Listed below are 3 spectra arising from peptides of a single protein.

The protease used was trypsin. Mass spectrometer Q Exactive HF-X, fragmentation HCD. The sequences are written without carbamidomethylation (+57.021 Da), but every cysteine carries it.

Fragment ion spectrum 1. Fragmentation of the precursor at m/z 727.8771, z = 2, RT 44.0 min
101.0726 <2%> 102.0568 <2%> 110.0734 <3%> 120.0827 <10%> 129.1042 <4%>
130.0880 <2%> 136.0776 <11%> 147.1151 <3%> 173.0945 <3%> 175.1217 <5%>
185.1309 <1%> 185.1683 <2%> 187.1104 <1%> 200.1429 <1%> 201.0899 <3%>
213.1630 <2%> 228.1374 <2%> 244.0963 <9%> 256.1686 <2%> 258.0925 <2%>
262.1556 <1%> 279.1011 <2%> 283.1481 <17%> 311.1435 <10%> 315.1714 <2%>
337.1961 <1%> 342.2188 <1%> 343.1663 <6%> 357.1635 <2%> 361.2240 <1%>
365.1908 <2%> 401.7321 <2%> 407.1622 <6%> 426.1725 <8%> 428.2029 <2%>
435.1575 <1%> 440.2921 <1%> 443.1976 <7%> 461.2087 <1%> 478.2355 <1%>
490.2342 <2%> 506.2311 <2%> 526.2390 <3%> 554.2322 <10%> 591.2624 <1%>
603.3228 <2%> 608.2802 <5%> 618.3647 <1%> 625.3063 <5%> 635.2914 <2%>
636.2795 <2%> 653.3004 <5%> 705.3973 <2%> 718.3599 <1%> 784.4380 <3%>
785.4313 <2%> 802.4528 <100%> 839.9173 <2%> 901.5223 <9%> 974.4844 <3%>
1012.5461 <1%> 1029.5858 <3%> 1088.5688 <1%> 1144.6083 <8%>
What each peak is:
  175.1217 y1 +R
  262.1556 y2 +S
  361.2240 y3 +V
  618.3647 y6 +GSI
  705.3973 y7 +S
  802.4528 y8 +P
  401.7321 y8++
  901.5223 y9 +V
  1029.5858 y10 +Q
  1144.6083 y11 +D
  311.1435 b2 +FY
  426.1725 b3 +D
  554.2322 b4 +Q
  653.3004 b5 +V
  784.4380 y8-H2O
  785.4313 y8-NH3
  1012.5461 y10-NH3
  635.2914 b5-H2O
  636.2795 b5-NH3
  283.1481 a2
  526.2390 a4
  625.3063 a5
  185.1683 internal IV-CO
  187.1104 internal VS
  200.1429 internal QV-CO
  213.1630 internal IV
  228.1374 internal QV
  244.0963 internal DQ
  279.1011 internal YD
  343.1663 internal DQV
  407.1622 internal YDQ
  506.2311 internal YDQV
  101.0726 imm(Q)
  120.0827 imm(F)
  136.0776 imm(Y)
Proposed peptide: FYDQVPSGSIVSR
Est. probability: 0.99

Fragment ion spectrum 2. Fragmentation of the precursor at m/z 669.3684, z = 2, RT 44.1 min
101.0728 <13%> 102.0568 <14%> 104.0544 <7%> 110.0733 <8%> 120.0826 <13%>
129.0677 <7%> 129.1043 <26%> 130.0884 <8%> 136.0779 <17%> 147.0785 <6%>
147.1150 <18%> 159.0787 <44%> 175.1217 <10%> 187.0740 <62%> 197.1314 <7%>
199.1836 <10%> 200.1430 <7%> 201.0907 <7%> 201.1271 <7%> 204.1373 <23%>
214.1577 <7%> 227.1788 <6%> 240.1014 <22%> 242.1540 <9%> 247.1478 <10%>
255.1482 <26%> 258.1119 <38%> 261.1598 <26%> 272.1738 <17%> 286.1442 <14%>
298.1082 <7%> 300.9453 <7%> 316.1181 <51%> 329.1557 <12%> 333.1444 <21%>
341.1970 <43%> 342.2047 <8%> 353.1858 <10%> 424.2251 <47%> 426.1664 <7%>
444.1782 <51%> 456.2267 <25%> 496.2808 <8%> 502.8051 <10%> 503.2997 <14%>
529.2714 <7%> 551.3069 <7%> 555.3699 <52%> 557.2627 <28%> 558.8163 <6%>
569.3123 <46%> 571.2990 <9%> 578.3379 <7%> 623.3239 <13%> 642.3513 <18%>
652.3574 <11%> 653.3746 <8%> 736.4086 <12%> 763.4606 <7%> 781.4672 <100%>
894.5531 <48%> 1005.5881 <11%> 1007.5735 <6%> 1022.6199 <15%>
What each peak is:
  147.1150 y1 +K
  204.1373 y2 +G
  341.1970 y3 +H
  456.2267 y4 +D
  569.3123 y5 +L
  781.4672 y7 +LV
  894.5531 y8 +I
  1022.6199 y9 +Q
  187.0740 b2 +DA
  316.1181 b3 +E
  444.1782 b4 +Q
  557.2627 b5 +I
  129.1043 y1-H2O
  130.0884 y1-NH3
  551.3069 y5-H2O
  763.4606 y7-H2O
  1005.5881 y9-NH3
  502.8051 y9-H2O++
  503.2997 y9-NH3++
  298.1082 b3-H2O
  426.1664 b4-H2O
  159.0787 a2
  529.2714 a5
  199.1836 internal IL-CO
  201.0907 internal AE
  214.1577 internal QI-CO
  227.1788 internal IL
  240.1014 internal EQ-H2O
  242.1540 internal QI
  258.1119 internal EQ
  101.0728 imm(Q)
  102.0568 imm(E)
  110.0733 imm(H)
Proposed peptide: DAEQILVLDHGK
Est. probability: 0.99

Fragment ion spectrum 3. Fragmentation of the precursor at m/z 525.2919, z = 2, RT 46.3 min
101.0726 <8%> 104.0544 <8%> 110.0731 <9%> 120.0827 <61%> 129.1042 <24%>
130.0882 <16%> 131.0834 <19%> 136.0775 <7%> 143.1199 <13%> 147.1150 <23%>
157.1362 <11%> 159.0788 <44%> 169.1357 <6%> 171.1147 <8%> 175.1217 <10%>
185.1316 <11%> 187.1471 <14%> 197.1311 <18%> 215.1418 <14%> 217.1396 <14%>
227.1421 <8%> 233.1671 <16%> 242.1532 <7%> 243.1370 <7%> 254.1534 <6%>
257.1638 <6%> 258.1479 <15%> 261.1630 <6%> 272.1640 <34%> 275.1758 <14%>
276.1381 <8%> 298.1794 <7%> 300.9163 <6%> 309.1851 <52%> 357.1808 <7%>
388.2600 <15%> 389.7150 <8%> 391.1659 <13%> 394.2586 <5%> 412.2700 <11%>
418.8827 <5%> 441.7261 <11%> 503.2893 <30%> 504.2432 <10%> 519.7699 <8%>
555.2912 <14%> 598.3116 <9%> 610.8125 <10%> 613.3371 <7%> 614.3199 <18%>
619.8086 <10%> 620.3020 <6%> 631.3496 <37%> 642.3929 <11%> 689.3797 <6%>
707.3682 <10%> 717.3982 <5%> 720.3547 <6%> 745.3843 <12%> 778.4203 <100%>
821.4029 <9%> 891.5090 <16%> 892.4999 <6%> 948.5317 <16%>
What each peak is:
  147.1150 y1 +K
  275.1758 y2 +Q
  388.2600 y3 +L
  503.2893 y4 +D
  631.3496 y5 +Q
  778.4203 y6 +F
  389.7150 y6++
  891.5090 y7 +L
  948.5317 y8 +G
  159.0788 b2 +TG
  272.1640 b3 +L
  129.1042 y1-H2O
  130.0882 y1-NH3
  257.1638 y2-H2O
  258.1479 y2-NH3
  613.3371 y5-H2O
  614.3199 y5-NH3
  254.1534 b3-H2O
  131.0834 a2
  143.1199 internal GL-CO
  171.1147 internal GL
  233.1671 internal LF-CO
  242.1532 internal LQ
  261.1630 internal LF
  276.1381 internal FQ
  357.1808 internal QDL
  391.1659 internal FQD
  101.0726 imm(Q)
  120.0827 imm(F)
Proposed peptide: TGLFQDLQK
Est. probability: 0.99

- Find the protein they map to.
  ABC transporter ATP-binding protein (exp, A0A1D2LNV4, Brochothrix thermosphacta).

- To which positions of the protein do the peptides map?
  TGLFQDLQK (107-115), FYDQVPSGSIVSR (120-132), DAEQILVLDHGK (550-561).

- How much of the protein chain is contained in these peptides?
  The coverage comes to 34 of 593 residues, or 6%.